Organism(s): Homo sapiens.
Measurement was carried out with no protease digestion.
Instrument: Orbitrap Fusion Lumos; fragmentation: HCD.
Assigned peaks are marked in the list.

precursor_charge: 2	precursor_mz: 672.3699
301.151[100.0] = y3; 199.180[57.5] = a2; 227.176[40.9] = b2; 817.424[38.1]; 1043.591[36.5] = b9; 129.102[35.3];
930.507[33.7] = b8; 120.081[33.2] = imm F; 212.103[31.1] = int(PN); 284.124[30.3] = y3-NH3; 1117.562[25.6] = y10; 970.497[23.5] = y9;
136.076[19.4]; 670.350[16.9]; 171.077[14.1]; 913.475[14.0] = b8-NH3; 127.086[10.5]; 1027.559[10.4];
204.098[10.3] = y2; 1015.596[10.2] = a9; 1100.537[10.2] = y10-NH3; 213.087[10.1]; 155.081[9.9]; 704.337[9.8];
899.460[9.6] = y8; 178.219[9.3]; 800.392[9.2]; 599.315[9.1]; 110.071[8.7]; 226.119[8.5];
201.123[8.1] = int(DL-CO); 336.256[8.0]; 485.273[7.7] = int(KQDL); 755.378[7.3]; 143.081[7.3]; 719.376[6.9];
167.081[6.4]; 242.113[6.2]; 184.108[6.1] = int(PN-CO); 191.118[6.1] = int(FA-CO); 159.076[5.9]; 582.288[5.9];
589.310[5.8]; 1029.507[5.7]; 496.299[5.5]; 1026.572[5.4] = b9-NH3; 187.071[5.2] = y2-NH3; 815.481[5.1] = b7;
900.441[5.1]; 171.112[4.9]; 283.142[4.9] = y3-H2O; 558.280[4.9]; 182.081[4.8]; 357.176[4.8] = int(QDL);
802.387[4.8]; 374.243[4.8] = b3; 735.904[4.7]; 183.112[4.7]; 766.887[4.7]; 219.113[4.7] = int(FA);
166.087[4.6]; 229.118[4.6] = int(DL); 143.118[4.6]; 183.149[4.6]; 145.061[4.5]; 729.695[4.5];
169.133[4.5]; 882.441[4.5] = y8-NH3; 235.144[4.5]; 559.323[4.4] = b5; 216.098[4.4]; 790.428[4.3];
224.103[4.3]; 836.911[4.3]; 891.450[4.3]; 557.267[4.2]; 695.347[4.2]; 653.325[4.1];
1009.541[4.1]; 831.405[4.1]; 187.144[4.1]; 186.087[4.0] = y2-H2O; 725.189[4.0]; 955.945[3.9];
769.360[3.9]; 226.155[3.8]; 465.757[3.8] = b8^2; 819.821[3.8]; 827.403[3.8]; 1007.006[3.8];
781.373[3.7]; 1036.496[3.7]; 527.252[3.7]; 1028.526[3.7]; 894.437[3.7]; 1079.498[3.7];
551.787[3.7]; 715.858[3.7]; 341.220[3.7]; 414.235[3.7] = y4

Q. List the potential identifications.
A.
  LLFANKQDLPNA - 99%

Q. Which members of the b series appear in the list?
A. b2, b3, b5, b7, b8 and b9.

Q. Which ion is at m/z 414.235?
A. The m/z 414.235 peak is y4, meaning the last 4 residues (LPNA), charge 1+.

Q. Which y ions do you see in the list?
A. y2, y3, y4, y8, y9 and y10.